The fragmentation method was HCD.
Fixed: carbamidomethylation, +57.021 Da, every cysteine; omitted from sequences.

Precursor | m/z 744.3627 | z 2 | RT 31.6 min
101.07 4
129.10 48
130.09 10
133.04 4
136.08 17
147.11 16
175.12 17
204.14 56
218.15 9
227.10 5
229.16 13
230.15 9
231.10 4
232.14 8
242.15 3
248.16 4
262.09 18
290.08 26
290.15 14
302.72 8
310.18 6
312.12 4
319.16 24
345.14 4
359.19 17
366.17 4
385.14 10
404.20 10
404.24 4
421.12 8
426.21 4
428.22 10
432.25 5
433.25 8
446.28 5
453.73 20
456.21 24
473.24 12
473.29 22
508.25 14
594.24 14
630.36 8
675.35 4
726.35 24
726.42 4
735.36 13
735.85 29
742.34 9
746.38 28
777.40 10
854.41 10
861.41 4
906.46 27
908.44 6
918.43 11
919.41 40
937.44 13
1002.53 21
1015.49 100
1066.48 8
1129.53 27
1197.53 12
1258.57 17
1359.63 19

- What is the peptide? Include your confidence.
  KTENPGDASDLQGR (99%)

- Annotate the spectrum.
  imm(Q) (101.07), y1 (175.12), b2 (230.15), y2 (232.14), int(TEN) (345.14), b3 (359.19), b4-NH3 (456.21), b4 (473.24), y4 (473.29), y10^2 (508.25), y6 (675.35), parent-H2O^2 (735.36), parent-NH3^2 (735.85), b7 (742.34), y7 (746.38), y8 (861.41), y9 (918.43), y10 (1015.49), y11 (1129.53), y12 (1258.57), y13 (1359.63)

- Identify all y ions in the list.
  y1, y2, y4, y6, y7, y8, y9, y10, y11, y12 and y13.

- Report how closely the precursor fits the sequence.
  The theoretical value, m/z 744.3579, yields a relative error of +6.5 ppm.

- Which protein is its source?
  Periplakin (PPL, O60437), residues 492 to 505.